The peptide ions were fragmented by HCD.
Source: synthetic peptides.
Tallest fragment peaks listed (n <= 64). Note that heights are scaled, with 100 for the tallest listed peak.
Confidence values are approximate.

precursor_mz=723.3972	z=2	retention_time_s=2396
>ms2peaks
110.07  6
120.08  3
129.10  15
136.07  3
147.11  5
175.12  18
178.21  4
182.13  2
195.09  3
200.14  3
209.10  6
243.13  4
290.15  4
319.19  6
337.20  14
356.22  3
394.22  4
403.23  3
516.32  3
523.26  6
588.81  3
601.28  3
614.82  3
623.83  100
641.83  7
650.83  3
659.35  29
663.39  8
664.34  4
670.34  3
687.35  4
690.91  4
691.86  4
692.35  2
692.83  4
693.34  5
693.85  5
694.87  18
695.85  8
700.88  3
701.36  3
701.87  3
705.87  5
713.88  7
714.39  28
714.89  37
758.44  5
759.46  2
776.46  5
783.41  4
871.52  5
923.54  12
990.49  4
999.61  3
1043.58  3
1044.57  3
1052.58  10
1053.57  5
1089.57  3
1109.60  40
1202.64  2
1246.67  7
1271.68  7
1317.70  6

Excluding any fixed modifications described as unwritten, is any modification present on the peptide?
None to report.

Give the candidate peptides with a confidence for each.
KAHGEFIFLIDR
Posterior probability: 0.99
Also possible: none

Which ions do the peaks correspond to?
ion	m/z
immonium H	110.07
immonium F	120.08
y1	175.12
b2-H2O	182.13
internal HG	195.09
b2	200.14
internal AH	209.10
y2	290.15
b3-H2O	319.19
b3	337.20
b4	394.22
y3	403.23
y4	516.32
b5	523.26
y10-H2O(2+)	614.82
y10(2+)	623.83
y11-NH3(2+)	650.83
y11(2+)	659.35
y5	663.39
b6	670.34
parent-H2O(2+)	714.39
parent-NH3(2+)	714.89
y6	776.46
b7	783.41
y7	923.54
b9	1043.58
y8	1052.58
y9	1109.60
y10	1246.67
b11	1271.68
y11	1317.70

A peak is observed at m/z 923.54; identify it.
What appears at m/z 923.54 is y7, namely the last 7 residues (FIFLIDR), charge 1+.